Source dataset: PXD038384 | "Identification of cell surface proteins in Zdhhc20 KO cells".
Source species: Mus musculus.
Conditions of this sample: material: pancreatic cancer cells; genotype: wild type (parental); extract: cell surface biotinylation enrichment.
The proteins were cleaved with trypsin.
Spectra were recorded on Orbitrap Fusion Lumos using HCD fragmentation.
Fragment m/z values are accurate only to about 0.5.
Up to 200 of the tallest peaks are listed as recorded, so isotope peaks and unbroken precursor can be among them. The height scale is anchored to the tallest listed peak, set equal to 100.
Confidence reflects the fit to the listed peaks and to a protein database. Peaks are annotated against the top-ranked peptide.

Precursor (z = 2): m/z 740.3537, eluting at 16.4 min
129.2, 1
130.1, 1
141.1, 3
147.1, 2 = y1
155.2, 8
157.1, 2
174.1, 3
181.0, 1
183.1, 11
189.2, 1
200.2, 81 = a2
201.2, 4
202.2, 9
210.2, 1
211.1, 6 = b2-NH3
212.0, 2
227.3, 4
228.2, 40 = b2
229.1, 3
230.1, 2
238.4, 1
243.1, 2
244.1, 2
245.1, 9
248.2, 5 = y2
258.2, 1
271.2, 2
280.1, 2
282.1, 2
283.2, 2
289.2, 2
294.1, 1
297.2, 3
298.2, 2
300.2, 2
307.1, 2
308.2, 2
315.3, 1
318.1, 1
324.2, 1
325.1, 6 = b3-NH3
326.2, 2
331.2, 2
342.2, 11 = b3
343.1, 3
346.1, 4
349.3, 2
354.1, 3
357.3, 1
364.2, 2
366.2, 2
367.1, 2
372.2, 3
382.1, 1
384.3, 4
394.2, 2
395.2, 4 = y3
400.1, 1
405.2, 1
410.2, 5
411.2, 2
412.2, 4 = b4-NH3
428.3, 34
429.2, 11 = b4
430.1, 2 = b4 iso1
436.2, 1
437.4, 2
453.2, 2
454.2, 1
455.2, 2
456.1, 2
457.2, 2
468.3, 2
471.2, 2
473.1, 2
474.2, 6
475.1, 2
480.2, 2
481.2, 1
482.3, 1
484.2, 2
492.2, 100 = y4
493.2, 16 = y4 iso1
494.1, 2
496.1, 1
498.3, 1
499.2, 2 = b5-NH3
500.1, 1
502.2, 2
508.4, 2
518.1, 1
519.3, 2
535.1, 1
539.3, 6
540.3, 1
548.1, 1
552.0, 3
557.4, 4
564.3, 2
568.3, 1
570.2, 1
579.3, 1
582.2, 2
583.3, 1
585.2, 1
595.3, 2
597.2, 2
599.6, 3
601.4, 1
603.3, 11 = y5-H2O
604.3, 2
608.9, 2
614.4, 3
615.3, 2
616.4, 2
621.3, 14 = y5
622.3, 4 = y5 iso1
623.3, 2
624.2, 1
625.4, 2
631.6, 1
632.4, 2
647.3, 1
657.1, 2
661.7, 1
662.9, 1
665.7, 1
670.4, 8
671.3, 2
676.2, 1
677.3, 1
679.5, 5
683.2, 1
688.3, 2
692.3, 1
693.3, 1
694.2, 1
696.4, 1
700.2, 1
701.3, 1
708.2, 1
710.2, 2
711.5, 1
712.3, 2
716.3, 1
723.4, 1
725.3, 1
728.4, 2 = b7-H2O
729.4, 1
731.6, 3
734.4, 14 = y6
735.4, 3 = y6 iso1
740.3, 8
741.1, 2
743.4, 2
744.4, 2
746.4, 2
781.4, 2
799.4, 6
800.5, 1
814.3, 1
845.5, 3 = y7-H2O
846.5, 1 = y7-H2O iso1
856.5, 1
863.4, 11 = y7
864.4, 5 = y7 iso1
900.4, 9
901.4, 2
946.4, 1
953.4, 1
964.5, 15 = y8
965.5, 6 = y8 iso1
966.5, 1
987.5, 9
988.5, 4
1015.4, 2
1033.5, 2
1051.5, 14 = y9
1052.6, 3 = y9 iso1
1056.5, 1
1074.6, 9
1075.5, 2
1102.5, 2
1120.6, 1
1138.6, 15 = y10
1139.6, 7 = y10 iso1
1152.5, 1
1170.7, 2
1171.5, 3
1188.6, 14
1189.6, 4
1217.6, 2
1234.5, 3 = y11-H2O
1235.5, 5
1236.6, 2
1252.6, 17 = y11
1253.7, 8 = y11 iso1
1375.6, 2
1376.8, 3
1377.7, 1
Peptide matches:
1. NLNSSTELEPM(ox)TK 0.99
PTMs: oxidation on M11
Formula: C60H102N16O25S
Mass error: +0.4 ppm
Matched intensity: 51%
Bonds covered: 11 of 12
Taxon: Mus musculus
Precursor neutral mass: 1478.693 Da